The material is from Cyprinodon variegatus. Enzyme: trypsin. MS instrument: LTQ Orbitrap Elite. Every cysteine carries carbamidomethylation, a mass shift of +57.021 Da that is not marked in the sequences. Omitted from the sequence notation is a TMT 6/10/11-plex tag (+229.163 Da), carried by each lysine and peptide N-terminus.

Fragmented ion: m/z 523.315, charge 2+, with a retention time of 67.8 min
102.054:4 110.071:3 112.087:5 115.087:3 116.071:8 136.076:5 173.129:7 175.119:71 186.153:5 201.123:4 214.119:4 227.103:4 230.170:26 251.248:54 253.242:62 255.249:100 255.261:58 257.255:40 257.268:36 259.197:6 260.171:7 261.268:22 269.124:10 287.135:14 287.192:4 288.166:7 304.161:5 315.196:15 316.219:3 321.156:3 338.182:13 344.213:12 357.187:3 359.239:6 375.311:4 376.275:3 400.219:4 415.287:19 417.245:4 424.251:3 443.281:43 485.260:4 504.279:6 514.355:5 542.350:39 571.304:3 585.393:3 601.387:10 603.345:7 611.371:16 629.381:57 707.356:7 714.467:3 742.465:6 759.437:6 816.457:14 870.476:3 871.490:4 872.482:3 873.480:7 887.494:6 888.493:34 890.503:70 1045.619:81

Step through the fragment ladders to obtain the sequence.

The precursor has m/z 523.315 and charge 2+, which gives a neutral mass of 1044.615 Da.

y series, read from the C-terminus, beginning at water plus a proton (19.018):
y1 175.119: +156.101 = R
y2 304.161: +129.042 = E
y3 417.245: +113.084 = L/I
y4 504.279: +87.034 = S
y5 603.345: +99.066 = V
y? 759.437: +156.092 = tentatively R, or G + V, order unknown
Last y ion to MH+: 286.19 = G with the terminal +229.16

Take a proton (1.007) as the start and read the b series from the N-terminus:
b1 287.192: +286.185 = G with the terminal +229.16
b2 344.213: +57.021 = G
b3 443.281: +99.068 = V
b4 542.350: +99.069 = V
b5 629.381: +87.031 = S
b6 742.465: +113.084 = L/I
From the end of the b ladder to the whole peptide (MH+, less water): 285.15 = tentatively E + R, or V + W, order unknown

So the match is GGVVSIER, and its mass works out to 1044.613 Da. The mass differences alone cannot distinguish L from I.

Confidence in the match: very high, 99%
Labelled peaks:
102.054,imm(E)
112.087,imm(R-NH3)
175.119,y1
230.170,tag ion
259.197,a1
287.135,y2-NH3
287.192,b1
304.161,y2
316.219,a2
344.213,b2
400.219,y3-NH3
415.287,a3
417.245,y3
443.281,b3
504.279,y4
514.355,a4
542.350,b4
601.387,a5
603.345,y5
611.371,b5-H2O
629.381,b5
714.467,a6
742.465,b6
759.437,y7
1045.619,prec